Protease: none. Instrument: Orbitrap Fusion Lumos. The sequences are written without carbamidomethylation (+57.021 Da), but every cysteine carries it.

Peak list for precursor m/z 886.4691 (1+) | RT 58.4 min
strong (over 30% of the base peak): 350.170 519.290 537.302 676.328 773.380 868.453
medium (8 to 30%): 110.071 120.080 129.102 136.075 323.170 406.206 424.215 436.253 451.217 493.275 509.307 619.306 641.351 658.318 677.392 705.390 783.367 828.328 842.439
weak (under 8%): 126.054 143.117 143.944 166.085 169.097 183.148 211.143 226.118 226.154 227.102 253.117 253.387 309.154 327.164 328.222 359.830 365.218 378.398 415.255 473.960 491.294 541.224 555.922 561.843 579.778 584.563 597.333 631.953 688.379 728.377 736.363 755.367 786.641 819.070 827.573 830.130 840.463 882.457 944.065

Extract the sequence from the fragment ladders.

Precursor at m/z 886.4691 and 1+, hence neutral mass 885.462 Da.

y ladder, starting at 19.018 for water plus a proton, read from the C-terminus:
y2 253.117: +234.099 = possibly A + Y, or F + S, or H + P
y3 350.170: +97.053 = P
y4 451.217: +101.047 = T
y6 619.306: +168.089 = possibly A + P
y7 676.328: +57.022 = G
y8 773.380: +97.052 = P
From the last y ion to the whole peptide (MH+): 113.09 = L/I

With a proton (1.007) as the starting point, the b ladder from the N-terminus reads:
b2 211.143: +210.136 = possibly L/I + P
b4 365.218: +154.075 = possibly G + P
b5 436.253: +71.035 = A
b6 537.302: +101.049 = T
b8 705.390: +168.088 = possibly A + P
What is left from the last b ion to MH+ less water: 163.07 = Y

Joining the ladders at b 365.218 and y 619.306: 97.05 = P
Joining the ladders at b 705.390 and y 253.117: 71.03 = A

The spectrum matches LPGPATPAY, whose calculated mass is 885.460 Da. The mass differences alone cannot distinguish L from I.

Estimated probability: 0.99
Identified fragments: b6 at 537.30, b6-H2O at 519.29, y8 at 773.38, precursor-H2O at 868.45, y7 at 676.33, y3 at 350.17, b8 at 705.39, y6 at 619.31, int PGPA at 323.17, a6 at 509.31, int PGPAT at 424.22, imm. Y at 136.08, y4 at 451.22, b5 at 436.25, a8 at 677.39, y7-H2O at 658.32, int GPAT at 327.16, y2 at 253.12, y8-H2O at 755.37, b2 at 211.14, int PA at 169.10, b4 at 365.22, a2 at 183.15, int GPA at 226.12